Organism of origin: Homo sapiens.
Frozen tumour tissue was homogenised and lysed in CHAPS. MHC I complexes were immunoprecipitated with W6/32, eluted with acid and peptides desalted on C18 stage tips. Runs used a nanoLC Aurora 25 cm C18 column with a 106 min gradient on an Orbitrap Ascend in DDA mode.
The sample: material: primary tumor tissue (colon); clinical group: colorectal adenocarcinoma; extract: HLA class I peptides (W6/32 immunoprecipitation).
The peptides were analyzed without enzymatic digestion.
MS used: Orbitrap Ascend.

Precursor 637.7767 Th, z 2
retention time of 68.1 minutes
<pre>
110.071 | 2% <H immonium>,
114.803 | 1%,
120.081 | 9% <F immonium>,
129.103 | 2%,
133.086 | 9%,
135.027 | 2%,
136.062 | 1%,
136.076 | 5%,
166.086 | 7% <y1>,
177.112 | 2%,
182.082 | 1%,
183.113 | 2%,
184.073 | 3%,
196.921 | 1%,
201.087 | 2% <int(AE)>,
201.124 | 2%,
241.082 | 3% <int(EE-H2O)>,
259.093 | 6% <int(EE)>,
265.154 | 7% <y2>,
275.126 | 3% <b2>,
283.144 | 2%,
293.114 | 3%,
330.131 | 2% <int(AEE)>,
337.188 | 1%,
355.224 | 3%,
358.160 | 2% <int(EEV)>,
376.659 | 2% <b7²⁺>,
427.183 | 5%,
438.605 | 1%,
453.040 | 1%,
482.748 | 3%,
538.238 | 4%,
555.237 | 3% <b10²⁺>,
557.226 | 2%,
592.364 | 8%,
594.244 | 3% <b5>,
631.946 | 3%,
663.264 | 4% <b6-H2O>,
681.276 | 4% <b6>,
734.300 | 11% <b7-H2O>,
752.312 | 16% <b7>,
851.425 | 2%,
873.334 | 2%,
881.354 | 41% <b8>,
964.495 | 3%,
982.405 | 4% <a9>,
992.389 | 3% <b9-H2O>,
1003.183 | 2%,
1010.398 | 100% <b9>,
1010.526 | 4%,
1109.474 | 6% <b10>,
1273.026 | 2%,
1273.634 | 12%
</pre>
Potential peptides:
1. HHGDFSAEEVF (0.99)
Modified residues: none
Formula: C57H75N15O19
Matched intensity: 72%
Cleavages seen: 7 of 10
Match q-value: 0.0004
Protein: Transmembrane protein 43 (TMEM43, Q9BTV4)